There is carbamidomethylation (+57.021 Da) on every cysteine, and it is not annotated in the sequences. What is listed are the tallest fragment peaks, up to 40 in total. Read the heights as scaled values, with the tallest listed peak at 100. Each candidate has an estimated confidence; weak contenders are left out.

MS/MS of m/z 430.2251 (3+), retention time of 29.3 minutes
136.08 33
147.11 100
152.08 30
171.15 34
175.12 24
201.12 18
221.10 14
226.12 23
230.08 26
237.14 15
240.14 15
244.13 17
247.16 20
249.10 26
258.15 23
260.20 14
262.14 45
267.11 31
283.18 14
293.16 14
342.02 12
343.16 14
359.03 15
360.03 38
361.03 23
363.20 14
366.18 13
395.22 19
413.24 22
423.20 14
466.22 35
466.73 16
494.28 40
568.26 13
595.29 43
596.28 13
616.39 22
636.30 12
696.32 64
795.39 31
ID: VKEHVTEGFDK
Estimated confidence: near certain, 99%
Elemental formula: C57H89N15O19
Matched intensity: 32%
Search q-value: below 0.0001
Organism: Bombyx mori
Residues the ladder does not order: V1-E3, T6-F9
Interpreted peaks: {"y1+": 147.11, "y6+": 696.32, "y2+": 262.14, "b4+": 494.28, "y7+": 795.39, "y2-H2O+": 244.13, "y8++": 466.73, "internal EHV": 366.18}

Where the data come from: Sampled organism(s): Bombyx mori. Protein digestion was performed with trypsin. Acquisition: HCD on Orbitrap Exploris 480.